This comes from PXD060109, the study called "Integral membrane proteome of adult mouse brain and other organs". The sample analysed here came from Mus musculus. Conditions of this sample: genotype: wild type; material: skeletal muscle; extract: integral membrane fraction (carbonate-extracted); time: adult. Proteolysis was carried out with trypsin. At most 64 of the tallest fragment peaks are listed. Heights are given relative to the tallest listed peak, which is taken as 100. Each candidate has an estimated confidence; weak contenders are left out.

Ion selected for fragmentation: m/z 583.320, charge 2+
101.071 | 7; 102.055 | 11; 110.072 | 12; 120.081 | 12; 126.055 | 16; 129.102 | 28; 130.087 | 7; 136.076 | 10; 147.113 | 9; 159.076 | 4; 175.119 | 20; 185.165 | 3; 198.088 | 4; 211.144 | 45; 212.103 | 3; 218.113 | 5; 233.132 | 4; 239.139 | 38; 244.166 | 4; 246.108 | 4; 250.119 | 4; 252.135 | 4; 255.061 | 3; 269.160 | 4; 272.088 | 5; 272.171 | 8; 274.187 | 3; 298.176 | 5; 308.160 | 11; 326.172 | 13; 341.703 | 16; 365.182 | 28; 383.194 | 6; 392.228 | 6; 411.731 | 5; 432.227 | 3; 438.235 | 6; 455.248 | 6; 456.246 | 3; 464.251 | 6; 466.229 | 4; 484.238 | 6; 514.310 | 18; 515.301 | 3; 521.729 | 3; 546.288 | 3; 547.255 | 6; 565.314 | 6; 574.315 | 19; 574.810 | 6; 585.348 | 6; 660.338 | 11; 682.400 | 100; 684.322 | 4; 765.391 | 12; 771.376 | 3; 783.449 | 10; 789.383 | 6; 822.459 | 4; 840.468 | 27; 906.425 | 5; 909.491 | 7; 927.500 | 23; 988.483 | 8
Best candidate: [Formyl]-PLSGTPAPNKR (highly likely, 85%)
Elemental formula: C50H84N16O16 | Bond coverage: 8 of 10 | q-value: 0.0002 | From protein: Myozenin-1 (Myoz1, Q9JK37) | Residues the ladder does not order: P8-K10
Ion assignments:
175.119  y1
514.310  y4
585.348  y5
682.400  y6
341.703  y6^2+
783.449  y7
392.228  y7^2+
840.468  y8
927.500  y9
464.251  y9^2+
126.055  b1
239.139  b2
326.172  b3
383.194  b4
484.238  b5
822.459  y8-18
411.731  y8-18^2+
909.491  y9-18
455.248  y9-18^2+
308.160  b3-18
365.182  b4-18
466.229  b5-18
211.144  a2
298.176  a3
456.246  a5
574.315  prec-18^2+
574.810  prec-17^2+
159.076  int GT
212.103  int PN
246.108  int SGT